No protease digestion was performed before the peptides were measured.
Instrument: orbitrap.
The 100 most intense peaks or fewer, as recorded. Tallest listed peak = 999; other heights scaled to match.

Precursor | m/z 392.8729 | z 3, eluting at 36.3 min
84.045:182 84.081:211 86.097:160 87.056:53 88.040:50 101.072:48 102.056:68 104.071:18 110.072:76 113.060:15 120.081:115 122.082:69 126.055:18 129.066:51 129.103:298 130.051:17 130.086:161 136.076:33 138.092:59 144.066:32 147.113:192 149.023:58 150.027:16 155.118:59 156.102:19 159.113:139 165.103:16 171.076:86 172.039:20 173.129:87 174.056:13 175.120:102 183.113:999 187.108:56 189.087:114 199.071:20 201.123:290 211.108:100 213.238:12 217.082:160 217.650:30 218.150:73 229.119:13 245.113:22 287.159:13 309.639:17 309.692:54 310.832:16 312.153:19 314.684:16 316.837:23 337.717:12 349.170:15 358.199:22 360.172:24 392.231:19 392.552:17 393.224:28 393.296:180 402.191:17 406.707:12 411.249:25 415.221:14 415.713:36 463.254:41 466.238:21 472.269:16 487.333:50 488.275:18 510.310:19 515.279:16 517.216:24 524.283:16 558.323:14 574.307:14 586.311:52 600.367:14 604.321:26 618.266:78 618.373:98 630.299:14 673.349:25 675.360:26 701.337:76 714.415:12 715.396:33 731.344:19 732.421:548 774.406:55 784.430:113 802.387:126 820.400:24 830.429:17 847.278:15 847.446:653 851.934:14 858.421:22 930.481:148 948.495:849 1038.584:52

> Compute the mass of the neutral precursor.
Take the m/z, subtract 1.00728, multiply what remains by 3, and you get 1175.597 Da.

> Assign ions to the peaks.
948.495 y8 | 847.446 y7 | 732.421 y6 | 129.103 y1-18 | 201.123 a2 | 84.081 immonium K-17 | 147.113 y1 | 84.045 immonium E-18 | 130.086 y1-17 | 217.082 int(TD) | 86.097 immonium L/I | 930.481 y8-18 | 189.087 int(TD-28) | 211.108 b2-18 | 618.373 y5 | 218.150 y2 | 102.056 a1 | 309.692 y5^2 | 87.056 immonium N | 487.333 y4 | 88.040 immonium D | 415.713 y7-17^2 | 715.396 y6-17 | 517.216 int(DNMR) | 316.837 y8^3 | 358.199 y6-17^2 | 466.238 y8-17^2 | 199.071 int(TD-18) | 312.153 b3-18 | 402.191 int(NMR) | 830.429 y7-17 | 472.269 int(MRIA) | 515.279 y9-18^2 | 524.283 y9^2 | 415.221 y7-18^2 | 229.119 b2

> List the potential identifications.
EVTDNMRIAK
Certainty: almost certain, 99%